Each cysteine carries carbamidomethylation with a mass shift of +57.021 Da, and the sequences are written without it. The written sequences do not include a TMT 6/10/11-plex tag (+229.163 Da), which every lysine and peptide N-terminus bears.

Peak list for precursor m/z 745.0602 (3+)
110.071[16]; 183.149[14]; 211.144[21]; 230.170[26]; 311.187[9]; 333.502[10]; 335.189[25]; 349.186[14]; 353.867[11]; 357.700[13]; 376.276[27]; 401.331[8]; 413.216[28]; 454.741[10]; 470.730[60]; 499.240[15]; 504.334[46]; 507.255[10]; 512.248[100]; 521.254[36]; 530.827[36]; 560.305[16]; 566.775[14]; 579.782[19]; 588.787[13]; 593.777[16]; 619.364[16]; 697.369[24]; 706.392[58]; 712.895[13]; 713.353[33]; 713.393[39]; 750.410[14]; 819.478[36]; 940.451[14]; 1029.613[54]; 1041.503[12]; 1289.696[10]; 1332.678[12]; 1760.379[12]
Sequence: GCLHQDTYPLISDQK
Confidence in the match: 99%
Elemental formula: C92[13C]8H159N23[15N]2O30S | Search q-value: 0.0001 | Source protein: Epiplakin 1 (EPPK1, A0ABI7VST6)
Marked peaks: b7-H2O²⁺ 512.248; b6²⁺ 470.730; y4 706.392; y7 1029.613; y2 504.334; b7²⁺ 521.254; y5 819.478; b5²⁺ 413.216; y1 376.276; tag ion 230.170; b4 697.369; internal PL 211.144; y3 619.364; H immonium 110.071; b8-H2O²⁺ 593.777; b3 560.305; b4²⁺ 349.186; internal PL-CO 183.149; b6 940.451; b7 1041.503

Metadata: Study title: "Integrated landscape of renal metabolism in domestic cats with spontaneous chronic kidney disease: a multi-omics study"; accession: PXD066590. The biological source of the sample is Felis catus. Experimental condition: material: kidney medulla. Digestion: trypsin. Acquisition was done on Orbitrap Fusion Lumos.